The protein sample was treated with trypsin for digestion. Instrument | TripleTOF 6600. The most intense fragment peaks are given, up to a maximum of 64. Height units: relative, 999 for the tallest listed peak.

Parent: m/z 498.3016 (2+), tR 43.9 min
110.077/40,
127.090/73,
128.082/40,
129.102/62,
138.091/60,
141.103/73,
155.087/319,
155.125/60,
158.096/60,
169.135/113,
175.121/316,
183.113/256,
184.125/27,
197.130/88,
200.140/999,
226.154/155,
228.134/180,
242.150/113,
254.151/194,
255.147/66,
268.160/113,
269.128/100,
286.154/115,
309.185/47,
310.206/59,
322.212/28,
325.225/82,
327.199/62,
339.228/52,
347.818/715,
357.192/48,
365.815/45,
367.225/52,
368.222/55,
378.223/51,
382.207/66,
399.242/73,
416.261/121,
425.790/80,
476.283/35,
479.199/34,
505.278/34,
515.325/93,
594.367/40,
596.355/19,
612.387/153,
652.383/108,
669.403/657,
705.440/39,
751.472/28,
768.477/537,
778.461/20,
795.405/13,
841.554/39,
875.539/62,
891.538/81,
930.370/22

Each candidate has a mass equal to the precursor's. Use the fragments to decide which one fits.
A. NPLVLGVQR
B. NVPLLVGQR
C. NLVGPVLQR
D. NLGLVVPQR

It's C: NLVGPVLQR.

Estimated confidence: 0.99
Ion assignments: 169.135 (internal-PV-CO) | 175.121 (y1) | 197.130 (internal-PV) | 200.140 (a2) | 228.134 (b2) | 242.150 (internal-LQ) | 254.151 (internal-VGP) | 286.154 (y2-NH3) | 327.199 (b3) | 399.242 (y3-NH3) | 416.261 (y3) | 515.325 (y4) | 612.387 (y5) | 652.383 (y6-NH3) | 669.403 (y6) | 768.477 (y7)